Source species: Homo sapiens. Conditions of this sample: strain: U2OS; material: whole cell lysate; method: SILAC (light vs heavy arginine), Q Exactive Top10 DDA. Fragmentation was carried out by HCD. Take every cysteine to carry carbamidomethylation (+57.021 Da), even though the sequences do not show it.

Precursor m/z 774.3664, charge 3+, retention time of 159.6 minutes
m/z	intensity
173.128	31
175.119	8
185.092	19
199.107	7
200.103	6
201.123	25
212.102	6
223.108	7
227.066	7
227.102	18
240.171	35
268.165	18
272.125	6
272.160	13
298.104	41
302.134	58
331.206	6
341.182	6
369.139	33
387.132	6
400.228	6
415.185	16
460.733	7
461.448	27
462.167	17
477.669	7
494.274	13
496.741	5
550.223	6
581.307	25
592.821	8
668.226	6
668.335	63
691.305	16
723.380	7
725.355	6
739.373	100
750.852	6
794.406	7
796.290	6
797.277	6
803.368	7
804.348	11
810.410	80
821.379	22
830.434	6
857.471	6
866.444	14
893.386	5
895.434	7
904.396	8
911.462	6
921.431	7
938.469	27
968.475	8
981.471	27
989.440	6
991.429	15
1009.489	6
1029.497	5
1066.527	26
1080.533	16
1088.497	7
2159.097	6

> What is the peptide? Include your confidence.
SLASYGNQPSSYGAQAASSYGVR 99%

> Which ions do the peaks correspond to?
y1 175.119 | y3 331.206 | y4 494.274 | y5 581.307 | y6 668.335 | y7 739.373 | y8 810.410 | y9 938.469 | y11 1066.527 | y15 2+ 750.852 | b2 201.123 | b3 272.160 | b8 821.379 | y9-H2O 2+ 460.733 | y10-NH3 2+ 496.741 | b4-H2O 341.182 | b8-H2O 803.368 | b8-NH3 804.348 | a2 173.128 | int. PS 185.092 | int. AQ 200.103 | int. PSS 272.125

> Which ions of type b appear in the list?
b2, b3 and b8.